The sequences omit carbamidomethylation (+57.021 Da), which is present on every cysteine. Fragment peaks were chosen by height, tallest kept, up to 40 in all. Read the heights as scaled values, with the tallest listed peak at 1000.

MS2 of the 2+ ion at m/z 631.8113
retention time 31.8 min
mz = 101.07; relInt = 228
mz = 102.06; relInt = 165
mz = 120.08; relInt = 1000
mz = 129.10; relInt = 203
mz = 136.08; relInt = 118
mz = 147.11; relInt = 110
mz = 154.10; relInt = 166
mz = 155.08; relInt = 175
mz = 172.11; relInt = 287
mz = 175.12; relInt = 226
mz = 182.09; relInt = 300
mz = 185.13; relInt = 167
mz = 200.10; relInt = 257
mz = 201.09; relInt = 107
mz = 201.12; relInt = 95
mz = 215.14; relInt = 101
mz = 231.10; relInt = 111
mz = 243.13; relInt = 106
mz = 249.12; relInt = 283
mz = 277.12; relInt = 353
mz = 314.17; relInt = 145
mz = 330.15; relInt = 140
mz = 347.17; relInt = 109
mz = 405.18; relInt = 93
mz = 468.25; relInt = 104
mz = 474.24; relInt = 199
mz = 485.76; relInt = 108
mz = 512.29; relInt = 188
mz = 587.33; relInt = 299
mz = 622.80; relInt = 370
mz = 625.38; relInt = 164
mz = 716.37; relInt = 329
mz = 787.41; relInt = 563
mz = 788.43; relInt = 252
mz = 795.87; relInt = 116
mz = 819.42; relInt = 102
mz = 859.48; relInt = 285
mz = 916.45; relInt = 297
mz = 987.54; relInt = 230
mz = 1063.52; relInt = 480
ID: QAFEAELNANR
Probability correct: 99%
Mods: none | Chemical formula: C53H83N17O19 | Precursor error: +2.3 ppm | Protein: Spectrin alpha chain, non-erythrocytic 1-like (LOC116308157, A0A6P8J9G7) | Precursor neutral mass: 1261.608 Da | Termini: one end was not made by the enzyme | Order taken from the database: Q1-A2, N8-N10
Fragment ions: 101.07 a1; 102.06 immonium E; 120.08 immonium F; 172.11 a2; 175.12 y1; 182.09 b2-H2O; 200.10 b2; 201.09 int EA; 215.14 int EL-CO; 243.13 int EL; 249.12 int FE-CO; 277.12 int FE; 314.17 int AEL; 330.15 b3-NH3; 347.17 b3; 474.24 y4; 587.33 y5; 622.80 p-H2O++; 716.37 y6; 787.41 y7; 916.45 y8; 1063.52 y9

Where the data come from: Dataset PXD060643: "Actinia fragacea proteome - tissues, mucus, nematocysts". Taxonomy: Actinia fragacea. Conditions of this sample: extract: SDT buffer protein extract, trypsin digest. Protein digestion was performed with trypsin. Spectra from Q Exactive HF, fragmentation method HCD.